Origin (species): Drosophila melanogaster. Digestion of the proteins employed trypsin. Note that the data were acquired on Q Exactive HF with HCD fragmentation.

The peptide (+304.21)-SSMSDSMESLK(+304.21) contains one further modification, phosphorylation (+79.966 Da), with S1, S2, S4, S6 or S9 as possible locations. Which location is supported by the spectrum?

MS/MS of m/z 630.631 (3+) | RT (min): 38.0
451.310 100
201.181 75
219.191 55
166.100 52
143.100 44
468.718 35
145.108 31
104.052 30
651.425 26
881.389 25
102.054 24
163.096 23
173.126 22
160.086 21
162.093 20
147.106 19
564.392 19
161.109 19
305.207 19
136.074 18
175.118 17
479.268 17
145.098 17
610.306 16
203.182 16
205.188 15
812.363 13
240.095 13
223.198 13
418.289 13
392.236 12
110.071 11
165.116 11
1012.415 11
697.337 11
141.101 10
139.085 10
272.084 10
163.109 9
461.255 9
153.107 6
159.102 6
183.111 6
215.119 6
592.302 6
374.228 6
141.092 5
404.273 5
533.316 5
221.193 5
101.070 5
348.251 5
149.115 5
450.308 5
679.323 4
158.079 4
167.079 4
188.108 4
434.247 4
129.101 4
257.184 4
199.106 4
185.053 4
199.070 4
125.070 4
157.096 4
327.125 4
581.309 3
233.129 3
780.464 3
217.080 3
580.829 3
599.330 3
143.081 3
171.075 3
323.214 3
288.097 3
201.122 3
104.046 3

For b_4 at 697.337 and b_5 at 812.363, S6 gives a match and placement on S4 gives none. Looking at y_3 at 651.425 and y_4 at 780.464, the match is with S6, not with S9. The signal assigned to b_2 at 479.268, b_3 at 610.306 and b_5 at 812.363 is compatible with S6 and not with S2. (+304.21)-SSMSDS(+79.97)MESLK(+304.21), with S6 as the site.

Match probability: 0.99
What each peak is: 102.054 is immonium E; 104.052 is immonium M; 305.207 is intact tag; 392.236 is b_1; 451.310 is y_1; 461.255 is b_2-H2O; 479.268 is b_2; 564.392 is y_2; 592.302 is b_3-H2O; 610.306 is b_3; 651.425 is y_3; 679.323 is b_4-H2O; 697.337 is b_4; 780.464 is y_4; 812.363 is b_5; 881.389 is b_6-H3PO4; 1012.415 is b_7-H3PO4